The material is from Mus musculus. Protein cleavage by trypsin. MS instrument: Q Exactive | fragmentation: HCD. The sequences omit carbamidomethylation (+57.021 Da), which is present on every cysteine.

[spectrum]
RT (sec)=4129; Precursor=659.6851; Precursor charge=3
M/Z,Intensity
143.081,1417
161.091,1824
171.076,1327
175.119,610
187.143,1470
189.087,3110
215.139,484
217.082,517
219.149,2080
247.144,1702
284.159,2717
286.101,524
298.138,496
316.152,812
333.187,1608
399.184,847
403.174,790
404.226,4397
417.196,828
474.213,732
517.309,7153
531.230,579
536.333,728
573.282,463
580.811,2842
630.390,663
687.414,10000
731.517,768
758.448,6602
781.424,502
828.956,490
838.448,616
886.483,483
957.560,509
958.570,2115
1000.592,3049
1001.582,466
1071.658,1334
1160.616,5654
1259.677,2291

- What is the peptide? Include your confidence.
    STLTDSLVCK(gg)AGIIASAR	0.98

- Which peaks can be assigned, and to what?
  a2 161.091, b2-H2O 171.076, y1 175.119, int(TL-CO) 187.143, b2 189.087, int(TL) 215.139, int(TD) 217.082, b3-H2O 284.159, int(DSL-H2O) 298.138, int(DSL) 316.152, y3 333.187, int(CK(gg)) 403.174, y4 404.226, int(LTDS) 417.196, int(CK(gg)A) 474.213, y5 517.309, int(CK(gg)AG) 531.230, int(VCK(gg)A) 573.282, y10²⁺ 580.811, y6 630.390, y7 687.414, y8 758.448, y15²⁺ 838.448, y16-NH3²⁺ 886.483, y9 1000.592, y10 1160.616, y11 1259.677

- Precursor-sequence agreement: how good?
  Compared with the calculated m/z (659.6860), the error amounts to -1.3 ppm.

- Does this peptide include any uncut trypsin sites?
  Zero.

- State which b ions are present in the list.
  b2.

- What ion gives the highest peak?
  m/z 687.414 = y7; the last 7 residues (GIIASAR), charge 1+.